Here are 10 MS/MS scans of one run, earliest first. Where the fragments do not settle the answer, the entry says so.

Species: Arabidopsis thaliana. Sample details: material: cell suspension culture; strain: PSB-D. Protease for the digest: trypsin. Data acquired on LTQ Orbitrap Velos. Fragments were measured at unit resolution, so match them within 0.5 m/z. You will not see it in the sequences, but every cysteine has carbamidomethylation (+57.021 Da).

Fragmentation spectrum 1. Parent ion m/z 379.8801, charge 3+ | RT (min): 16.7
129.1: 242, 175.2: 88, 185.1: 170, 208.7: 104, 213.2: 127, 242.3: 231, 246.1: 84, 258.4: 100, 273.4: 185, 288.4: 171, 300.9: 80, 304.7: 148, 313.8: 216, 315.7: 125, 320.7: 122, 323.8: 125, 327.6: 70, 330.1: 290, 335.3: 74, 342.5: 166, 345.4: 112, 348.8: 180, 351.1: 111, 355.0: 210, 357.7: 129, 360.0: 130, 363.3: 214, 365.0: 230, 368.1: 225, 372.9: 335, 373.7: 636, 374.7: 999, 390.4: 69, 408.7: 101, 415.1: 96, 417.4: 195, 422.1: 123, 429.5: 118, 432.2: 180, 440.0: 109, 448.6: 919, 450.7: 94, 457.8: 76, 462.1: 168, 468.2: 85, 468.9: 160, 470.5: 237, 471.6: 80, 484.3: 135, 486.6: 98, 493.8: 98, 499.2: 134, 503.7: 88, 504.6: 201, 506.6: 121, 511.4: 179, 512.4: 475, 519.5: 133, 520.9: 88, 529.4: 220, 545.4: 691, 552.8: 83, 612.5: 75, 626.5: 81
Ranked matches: unidentified
Neutral mass: 1136.618 Da

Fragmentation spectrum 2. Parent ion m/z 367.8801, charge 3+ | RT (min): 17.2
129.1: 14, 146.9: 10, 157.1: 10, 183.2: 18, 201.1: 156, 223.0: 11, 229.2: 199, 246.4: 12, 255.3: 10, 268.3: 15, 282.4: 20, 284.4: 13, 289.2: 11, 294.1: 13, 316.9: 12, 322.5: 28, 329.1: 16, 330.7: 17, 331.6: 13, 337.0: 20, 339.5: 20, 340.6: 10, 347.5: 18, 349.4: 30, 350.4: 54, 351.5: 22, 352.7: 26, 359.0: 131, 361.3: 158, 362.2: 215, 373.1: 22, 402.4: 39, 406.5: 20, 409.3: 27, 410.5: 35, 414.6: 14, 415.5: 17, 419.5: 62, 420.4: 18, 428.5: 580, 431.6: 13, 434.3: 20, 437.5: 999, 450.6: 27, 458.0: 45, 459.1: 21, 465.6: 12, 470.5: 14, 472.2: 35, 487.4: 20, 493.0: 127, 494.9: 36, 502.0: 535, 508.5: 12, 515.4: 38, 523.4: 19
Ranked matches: none found
Neutral mass: 1100.618 Da

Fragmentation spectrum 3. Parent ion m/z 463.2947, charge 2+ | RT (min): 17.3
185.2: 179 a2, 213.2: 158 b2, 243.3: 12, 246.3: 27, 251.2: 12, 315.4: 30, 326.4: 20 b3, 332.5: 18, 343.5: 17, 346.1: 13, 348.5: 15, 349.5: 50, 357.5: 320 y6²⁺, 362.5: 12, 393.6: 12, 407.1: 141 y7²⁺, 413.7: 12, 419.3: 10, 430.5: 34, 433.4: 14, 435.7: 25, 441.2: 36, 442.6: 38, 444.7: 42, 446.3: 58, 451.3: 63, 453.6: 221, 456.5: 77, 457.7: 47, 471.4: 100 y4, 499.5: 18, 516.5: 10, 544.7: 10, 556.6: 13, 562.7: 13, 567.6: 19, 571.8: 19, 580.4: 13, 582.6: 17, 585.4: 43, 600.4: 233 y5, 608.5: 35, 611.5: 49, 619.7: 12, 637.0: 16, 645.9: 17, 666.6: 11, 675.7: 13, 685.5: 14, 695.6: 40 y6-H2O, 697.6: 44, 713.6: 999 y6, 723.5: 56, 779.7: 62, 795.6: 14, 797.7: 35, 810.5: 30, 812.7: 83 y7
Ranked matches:
1. IVIEAKPR (prob. 0.60)
Neutral mass: 924.575 Da

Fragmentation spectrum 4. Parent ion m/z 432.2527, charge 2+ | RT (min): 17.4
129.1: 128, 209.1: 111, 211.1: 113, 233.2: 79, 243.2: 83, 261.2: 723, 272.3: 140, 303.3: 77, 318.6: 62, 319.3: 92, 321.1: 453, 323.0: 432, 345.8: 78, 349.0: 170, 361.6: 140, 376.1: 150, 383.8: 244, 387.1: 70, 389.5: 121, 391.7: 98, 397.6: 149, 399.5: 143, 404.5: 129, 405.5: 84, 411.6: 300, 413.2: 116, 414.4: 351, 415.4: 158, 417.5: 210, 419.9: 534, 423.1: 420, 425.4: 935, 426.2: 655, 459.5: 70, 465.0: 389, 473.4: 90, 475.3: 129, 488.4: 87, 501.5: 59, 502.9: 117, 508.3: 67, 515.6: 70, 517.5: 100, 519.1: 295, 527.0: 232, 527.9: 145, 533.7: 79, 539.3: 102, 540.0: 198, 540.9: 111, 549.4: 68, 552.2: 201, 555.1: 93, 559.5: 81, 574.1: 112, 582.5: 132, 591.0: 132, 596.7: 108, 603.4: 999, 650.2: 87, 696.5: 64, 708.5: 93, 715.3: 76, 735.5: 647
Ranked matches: no confident match
Neutral mass: 862.491 Da

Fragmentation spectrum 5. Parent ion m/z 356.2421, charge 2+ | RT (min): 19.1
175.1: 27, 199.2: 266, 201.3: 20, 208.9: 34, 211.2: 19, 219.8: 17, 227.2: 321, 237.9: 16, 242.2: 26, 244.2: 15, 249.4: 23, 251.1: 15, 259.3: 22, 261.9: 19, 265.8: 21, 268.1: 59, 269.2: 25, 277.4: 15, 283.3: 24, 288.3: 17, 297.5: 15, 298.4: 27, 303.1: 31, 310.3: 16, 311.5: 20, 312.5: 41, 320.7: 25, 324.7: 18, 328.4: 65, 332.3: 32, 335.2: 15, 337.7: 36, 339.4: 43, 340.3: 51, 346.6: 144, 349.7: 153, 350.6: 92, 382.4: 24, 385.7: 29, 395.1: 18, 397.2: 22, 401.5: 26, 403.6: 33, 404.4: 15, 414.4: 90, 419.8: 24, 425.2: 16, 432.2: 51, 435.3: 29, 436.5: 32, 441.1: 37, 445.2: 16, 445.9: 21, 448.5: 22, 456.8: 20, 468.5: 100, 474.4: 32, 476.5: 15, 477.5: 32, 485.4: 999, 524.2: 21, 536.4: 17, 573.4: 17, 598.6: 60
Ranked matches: no reliable match
Neutral mass: 710.470 Da

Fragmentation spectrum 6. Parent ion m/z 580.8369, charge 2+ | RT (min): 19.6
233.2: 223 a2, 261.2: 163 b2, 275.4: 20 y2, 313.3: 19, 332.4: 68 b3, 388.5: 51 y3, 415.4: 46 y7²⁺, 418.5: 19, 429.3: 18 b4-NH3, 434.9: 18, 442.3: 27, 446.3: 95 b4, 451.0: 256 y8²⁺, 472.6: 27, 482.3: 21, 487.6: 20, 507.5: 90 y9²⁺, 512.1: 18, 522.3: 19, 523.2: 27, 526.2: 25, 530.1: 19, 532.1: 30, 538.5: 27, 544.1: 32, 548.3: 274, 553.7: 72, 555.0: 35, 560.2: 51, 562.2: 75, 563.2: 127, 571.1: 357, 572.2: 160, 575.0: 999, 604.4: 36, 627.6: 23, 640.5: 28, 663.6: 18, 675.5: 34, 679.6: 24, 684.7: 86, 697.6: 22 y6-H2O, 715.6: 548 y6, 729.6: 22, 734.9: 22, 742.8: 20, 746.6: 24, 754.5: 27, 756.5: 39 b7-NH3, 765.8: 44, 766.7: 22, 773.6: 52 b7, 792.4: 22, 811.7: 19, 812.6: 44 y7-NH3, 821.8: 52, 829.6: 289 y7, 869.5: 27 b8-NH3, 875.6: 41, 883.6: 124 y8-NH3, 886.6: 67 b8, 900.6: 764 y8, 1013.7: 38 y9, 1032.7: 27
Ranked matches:
1. FLANPTEIKK (prob. 0.99)
Mods: none | Precursor mass error: -0.7 ppm | Bonds covered: 6 of 9 | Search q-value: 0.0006 | Neutral mass: 1159.659 Da

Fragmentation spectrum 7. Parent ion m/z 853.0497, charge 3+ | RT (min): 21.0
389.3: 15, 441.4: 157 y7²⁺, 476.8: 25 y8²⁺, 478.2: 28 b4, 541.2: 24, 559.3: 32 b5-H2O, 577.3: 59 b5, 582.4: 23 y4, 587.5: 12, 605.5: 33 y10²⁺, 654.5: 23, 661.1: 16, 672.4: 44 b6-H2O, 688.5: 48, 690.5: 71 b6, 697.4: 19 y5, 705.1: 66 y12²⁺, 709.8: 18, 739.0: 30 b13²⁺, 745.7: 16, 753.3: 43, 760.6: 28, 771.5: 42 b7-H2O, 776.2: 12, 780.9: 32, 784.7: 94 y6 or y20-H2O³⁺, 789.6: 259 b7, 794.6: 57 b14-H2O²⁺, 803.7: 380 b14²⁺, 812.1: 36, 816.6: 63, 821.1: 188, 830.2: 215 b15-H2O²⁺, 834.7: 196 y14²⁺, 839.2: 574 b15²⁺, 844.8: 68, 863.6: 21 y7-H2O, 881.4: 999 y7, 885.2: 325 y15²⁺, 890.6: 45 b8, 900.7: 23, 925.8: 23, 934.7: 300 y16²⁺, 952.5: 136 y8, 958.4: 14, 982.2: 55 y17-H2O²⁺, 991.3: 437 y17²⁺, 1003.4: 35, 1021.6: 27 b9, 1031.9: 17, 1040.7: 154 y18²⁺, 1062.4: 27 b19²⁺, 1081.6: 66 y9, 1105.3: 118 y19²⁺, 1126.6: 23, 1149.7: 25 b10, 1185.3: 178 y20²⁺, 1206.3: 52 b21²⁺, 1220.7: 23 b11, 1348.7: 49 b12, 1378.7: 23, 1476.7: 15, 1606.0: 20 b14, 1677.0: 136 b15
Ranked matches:
1. STCEVLVTMQAQKEAPSDM(+15.99)QCK (prob. 0.99)
Mods: oxidation on M19 | Precursor mass error: -2.2 ppm | Bonds covered: 18 of 21 | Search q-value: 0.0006 | Neutral mass: 2556.127 Da

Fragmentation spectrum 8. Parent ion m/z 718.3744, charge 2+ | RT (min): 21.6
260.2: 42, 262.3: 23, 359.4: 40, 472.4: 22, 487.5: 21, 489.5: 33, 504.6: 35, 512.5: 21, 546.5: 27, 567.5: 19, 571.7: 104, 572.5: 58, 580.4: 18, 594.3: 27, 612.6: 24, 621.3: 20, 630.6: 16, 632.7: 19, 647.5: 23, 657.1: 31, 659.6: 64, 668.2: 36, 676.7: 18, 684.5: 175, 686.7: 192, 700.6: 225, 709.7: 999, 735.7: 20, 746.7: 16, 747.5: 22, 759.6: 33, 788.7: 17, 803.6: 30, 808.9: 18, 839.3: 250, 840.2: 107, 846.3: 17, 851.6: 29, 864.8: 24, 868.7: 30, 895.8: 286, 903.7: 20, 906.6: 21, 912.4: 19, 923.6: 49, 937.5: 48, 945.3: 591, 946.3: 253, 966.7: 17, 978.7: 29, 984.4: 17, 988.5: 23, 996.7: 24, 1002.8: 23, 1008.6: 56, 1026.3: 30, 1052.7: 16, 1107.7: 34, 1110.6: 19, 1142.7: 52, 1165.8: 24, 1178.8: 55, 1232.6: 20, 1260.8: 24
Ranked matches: none found
Neutral mass: 1434.734 Da

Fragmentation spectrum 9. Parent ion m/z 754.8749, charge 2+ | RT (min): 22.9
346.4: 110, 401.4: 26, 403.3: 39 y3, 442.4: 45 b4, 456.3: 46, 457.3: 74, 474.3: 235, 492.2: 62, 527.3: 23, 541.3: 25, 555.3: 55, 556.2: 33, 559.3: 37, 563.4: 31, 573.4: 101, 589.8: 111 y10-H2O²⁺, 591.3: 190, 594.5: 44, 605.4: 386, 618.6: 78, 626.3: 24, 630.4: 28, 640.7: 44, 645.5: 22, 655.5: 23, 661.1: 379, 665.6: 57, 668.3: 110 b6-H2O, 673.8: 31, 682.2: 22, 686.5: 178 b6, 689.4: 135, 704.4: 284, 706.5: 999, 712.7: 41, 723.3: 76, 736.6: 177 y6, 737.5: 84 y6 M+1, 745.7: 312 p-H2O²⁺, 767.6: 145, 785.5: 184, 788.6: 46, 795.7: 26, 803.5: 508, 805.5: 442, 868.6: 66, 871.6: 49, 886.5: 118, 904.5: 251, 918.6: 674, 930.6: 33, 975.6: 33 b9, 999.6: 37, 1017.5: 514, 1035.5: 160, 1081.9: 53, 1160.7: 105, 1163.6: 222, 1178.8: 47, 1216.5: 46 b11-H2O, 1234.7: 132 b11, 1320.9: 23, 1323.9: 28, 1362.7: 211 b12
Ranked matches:
1. KLAEEDSAMMKQK (prob. 0.55)
Neutral mass: 1507.735 Da

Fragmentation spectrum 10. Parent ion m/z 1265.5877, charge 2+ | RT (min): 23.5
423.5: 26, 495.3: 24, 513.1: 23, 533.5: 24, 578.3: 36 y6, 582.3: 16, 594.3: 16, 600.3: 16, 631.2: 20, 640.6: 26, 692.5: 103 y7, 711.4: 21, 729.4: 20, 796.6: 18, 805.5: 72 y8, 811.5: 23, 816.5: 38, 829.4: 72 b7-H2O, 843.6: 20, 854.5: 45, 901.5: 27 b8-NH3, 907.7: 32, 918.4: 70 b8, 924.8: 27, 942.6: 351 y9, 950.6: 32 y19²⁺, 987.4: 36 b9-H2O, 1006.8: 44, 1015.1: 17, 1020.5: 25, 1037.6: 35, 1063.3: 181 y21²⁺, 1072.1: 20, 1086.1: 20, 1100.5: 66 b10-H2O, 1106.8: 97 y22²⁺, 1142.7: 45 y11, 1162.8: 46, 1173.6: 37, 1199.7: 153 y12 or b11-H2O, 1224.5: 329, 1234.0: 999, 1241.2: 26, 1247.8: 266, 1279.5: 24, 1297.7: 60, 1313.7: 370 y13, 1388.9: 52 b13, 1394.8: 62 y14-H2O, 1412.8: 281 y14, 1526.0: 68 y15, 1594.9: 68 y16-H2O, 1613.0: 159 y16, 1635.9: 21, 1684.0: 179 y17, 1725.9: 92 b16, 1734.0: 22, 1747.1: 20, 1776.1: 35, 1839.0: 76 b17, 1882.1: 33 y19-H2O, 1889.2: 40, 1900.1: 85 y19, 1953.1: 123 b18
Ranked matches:
1. (+42.01)-M(+15.99)ESPQSEASIVNGSIHLNGSGETK (prob. 0.99)
Mods: acetylation on the N-terminus and oxidation on M1 | Precursor mass error: -1.8 ppm | Bonds covered: 13 of 23 | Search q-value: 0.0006 | Neutral mass: 2529.161 Da